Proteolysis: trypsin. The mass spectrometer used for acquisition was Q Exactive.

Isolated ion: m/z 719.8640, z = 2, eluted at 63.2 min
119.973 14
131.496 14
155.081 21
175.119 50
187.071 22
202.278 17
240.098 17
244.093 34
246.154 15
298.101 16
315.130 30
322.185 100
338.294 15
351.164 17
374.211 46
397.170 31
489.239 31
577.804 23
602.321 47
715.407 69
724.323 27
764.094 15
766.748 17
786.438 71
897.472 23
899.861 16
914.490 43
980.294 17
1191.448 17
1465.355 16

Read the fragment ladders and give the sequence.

With a charge of 2+, the precursor at m/z 719.8640 amounts to 1437.713 Da as a neutral molecule.

The y ladder begins at 19.018 (water plus a proton) and is read from the C-terminus:
y1 175.119: +156.101 = R
y2 246.154: +71.035 = A
y3 374.211: +128.057 = Q
y4 489.239: +115.028 = D
y5 602.321: +113.082 = L/I
y6 715.407: +113.086 = L/I
y7 786.438: +71.031 = A
y8 914.490: +128.052 = Q
Last y -> MH+ (whole peptide): 524.23 = a stretch that the mass alone does not identify

b ladder as read from the N-terminus, with a proton (1.007) as the base:
b(n) 397.170: +396.163 = a stretch that the mass alone does not identify
b(n) 724.323: +327.153 = a stretch that the mass alone does not identify

From b 397.170, y 914.490 and the neutral mass: 128.07 = Q

Combined: <396.163>QQALLDQAR. These steps give only the mass of each gap. Read L as L or I.

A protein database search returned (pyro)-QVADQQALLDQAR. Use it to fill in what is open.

396.163 Da is (pyro)-QVAD, whose residues add up to 396.164.
Its calculated mass is 1437.721 Da, and the precursor gives 1437.713.

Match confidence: 99%
Fragment assignments: y1 175.119 | int. AD 187.071 | int. DQ 244.093 | y2 246.154 | int. ADQ 315.130 | y3 374.211 | b4 397.170 | y4 489.239 | y5 602.321 | y6 715.407 | b7 724.323 | y7 786.438 | y8-NH3 897.472 | y8 914.490